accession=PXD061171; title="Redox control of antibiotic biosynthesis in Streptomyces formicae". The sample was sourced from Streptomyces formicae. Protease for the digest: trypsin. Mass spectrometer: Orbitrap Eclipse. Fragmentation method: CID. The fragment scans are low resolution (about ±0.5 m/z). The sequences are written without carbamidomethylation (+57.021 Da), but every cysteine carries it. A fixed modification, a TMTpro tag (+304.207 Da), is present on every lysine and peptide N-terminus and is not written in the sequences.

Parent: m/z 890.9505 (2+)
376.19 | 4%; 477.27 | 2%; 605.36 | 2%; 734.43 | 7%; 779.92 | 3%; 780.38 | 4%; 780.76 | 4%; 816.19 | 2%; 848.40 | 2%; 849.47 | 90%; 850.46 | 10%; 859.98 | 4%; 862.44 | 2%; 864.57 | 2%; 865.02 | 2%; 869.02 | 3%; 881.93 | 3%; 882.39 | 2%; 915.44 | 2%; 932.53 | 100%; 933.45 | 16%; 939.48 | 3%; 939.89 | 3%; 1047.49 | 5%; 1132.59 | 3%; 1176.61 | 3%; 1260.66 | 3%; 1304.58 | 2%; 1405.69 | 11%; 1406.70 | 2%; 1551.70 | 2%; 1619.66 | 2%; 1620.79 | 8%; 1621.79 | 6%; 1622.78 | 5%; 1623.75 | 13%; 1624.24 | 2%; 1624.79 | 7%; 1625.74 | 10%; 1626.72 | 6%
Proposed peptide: ATQEDPWQQFAR, 0.99
Modifications: only the fixed ones | Formula: C73[13C]7H118N20[15N]2O24 | Precursor error: -0.0 ppm | Backbone bonds with an ion: 7 of 11 | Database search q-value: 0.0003
Fragment annotation:
b2 477.27
b3 605.36
b4 734.43
b5 849.47
b5 iso1 850.46
prec-H2O++ 881.93
y7-NH3 915.44
y7 932.53
y7 iso1 933.45
y8 1047.49
b7 1132.59
y9 1176.61
b8 1260.66
y10 1304.58
y11 1405.69
y11 iso1 1406.70